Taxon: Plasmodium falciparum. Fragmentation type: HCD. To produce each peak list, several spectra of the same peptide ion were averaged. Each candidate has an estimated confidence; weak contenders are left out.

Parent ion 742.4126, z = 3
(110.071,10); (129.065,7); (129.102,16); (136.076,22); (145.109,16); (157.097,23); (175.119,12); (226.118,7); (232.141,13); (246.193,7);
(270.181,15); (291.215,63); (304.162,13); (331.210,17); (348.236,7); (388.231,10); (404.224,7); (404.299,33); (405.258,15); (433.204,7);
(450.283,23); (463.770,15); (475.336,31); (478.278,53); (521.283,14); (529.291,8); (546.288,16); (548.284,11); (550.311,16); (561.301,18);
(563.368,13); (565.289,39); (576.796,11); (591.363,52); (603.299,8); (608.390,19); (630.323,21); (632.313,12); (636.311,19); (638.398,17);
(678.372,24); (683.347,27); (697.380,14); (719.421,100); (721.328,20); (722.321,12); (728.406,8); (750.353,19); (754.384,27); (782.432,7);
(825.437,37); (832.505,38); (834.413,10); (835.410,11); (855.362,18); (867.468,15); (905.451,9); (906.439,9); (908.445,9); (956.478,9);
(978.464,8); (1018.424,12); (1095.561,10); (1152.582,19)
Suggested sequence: [+144.1021]-SVFLQIIQGPMLAHLEER
Conf.: 99%
Calculated monoisotopic mass: 2224.2160 Da | Explained intensity: 42% | Bond coverage: 15 of 17 | Source protein: cGMP-dependent protein kinase (PKG, Q8I719) | Protein positions: 511-528 | Taxon: Plasmodium falciparum | Order taken from the database: I7-Q8, P10-M11
Fragment annotation: 110.071 = imm(H); 145.109 = tag ion; 175.119 = y1; 232.141 = b1; 304.162 = y2; 331.210 = b2; 433.204 = y3; 450.283 = a3; 478.278 = b3; 546.288 = y4; 548.284 = y9++; 563.368 = a4; 576.796 = y10++; 591.363 = b4; 632.313 = y11-NH3++; 683.347 = y5; 719.421 = b5; 754.384 = y6; 832.505 = b6; 867.468 = y7; 1095.561 = y9; 1152.582 = y10